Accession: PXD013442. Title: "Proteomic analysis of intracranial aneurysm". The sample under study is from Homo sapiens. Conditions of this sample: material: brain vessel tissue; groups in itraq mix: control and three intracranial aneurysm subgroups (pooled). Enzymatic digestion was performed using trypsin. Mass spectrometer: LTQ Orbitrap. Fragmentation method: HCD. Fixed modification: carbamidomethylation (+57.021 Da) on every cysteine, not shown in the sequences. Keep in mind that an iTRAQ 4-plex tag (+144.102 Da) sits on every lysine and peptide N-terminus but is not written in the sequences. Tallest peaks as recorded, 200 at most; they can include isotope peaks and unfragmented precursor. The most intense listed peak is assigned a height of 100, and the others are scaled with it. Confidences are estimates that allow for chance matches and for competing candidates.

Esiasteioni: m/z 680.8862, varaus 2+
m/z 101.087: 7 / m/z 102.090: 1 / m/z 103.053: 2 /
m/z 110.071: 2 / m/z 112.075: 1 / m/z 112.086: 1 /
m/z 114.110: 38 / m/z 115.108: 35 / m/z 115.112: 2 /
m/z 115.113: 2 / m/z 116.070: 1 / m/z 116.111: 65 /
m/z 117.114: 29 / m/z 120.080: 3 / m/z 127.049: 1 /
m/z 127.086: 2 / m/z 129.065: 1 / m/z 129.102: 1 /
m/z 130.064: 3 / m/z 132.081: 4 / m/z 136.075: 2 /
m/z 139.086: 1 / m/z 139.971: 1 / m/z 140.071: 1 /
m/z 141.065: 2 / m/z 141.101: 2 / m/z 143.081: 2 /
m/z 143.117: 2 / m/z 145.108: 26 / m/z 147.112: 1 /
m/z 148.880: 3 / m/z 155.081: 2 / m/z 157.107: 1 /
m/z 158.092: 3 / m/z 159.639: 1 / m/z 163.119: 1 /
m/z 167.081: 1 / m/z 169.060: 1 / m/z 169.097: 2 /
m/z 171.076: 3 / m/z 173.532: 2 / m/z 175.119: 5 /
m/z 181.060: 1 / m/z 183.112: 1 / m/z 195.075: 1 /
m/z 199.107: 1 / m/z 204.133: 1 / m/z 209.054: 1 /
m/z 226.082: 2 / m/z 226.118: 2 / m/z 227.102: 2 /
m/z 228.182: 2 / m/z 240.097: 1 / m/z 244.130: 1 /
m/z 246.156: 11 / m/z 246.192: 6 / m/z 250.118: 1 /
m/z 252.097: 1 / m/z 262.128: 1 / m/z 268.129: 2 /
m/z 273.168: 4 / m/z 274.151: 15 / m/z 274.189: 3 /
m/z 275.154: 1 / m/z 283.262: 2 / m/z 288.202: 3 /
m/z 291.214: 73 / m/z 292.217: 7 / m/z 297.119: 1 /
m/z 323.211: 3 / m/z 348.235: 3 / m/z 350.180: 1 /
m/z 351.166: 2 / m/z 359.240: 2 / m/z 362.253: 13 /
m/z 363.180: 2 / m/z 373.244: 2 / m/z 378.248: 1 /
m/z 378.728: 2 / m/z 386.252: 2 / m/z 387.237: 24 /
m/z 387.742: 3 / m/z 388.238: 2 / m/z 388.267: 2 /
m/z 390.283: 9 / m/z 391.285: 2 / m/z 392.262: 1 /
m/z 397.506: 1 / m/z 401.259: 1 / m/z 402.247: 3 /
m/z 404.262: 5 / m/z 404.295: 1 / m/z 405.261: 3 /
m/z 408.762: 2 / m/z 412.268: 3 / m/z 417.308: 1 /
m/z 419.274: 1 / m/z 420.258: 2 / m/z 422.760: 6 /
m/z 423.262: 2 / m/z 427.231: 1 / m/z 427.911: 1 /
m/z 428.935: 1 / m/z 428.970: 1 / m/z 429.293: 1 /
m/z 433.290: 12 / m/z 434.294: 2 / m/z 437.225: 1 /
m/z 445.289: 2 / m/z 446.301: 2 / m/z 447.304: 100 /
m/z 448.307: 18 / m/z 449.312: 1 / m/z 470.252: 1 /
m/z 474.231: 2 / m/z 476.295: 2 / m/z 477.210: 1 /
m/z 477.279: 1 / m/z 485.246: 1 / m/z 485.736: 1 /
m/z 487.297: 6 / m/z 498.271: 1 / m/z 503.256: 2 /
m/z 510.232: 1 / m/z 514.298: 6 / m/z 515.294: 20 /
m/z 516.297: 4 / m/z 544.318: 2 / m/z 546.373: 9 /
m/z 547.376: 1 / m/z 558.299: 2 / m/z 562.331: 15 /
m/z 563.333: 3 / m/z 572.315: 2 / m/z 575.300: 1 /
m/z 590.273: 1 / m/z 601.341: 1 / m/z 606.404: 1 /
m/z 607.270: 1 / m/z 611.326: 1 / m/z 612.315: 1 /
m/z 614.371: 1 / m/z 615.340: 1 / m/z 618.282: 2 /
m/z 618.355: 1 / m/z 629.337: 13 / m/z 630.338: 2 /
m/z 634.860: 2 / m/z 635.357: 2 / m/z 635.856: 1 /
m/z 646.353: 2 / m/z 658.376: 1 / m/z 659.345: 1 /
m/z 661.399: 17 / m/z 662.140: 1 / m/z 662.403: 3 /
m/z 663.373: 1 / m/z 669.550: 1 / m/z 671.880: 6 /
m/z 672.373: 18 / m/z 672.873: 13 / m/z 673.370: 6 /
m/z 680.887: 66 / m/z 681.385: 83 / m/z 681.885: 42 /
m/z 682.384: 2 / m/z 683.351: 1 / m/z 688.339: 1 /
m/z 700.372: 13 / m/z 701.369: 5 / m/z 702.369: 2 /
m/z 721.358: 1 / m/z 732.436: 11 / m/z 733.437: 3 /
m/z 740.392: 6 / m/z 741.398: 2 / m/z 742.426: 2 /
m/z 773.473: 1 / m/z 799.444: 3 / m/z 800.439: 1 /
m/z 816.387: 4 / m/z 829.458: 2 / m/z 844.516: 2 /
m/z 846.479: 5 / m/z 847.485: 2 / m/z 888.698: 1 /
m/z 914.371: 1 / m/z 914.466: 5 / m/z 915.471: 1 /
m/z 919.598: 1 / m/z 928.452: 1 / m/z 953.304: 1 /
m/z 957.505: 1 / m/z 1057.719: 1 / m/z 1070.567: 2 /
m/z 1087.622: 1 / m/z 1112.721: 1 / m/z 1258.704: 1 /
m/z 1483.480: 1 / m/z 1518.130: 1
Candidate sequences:
- EGQAVAVPSSK (confidence 99%)
Chemical formula: C53[13C]6H101N15[15N]2O19
Error: -1.7 ppm
Intensity explained: 56%
Backbone bonds with an ion: 6 of 10
Measured neutral mass: 1359.758 Da
Ion assignments: 114.110 (reporter ion) | 115.108 (reporter ion) | 115.112 (reporter ion) | 115.113 (reporter ion) | 116.111 (reporter ion) | 117.114 (reporter ion) | 145.108 (whole tag) | 246.156 (a1+) | 274.151 (b1+) | 274.189 (y1-NH3+) | 275.154 (b1+ isotope) | 291.214 (y1+) | 292.217 (y1+ isotope) | 378.248 (y2+) | 544.318 (y10++) | 562.331 (y4+) | 563.333 (y4+ isotope) | 601.341 (a5+) | 611.326 (b5-H2O+) | 612.315 (b5-NH3+) | 629.337 (b5+) | 630.338 (b5+ isotope) | 661.399 (y5+) | 662.403 (y5+ isotope) | 671.880 (precursor-H2O++) | 672.373 (precursor-NH3++) | 672.873 (precursor-NH3++ isotope) | 673.370 (precursor-NH3++ 2nd isotope) | 680.887 (precursor++) | 681.385 (precursor++ isotope) | 681.885 (precursor++ 2nd isotope) | 682.384 (precursor++ 3rd isotope) | 683.351 (b6-NH3+) | 700.372 (b6+) | 732.436 (y6+) | 733.437 (y6+ isotope) | 799.444 (b7+) | 1070.567 (b10+) | 1087.622 (y10+)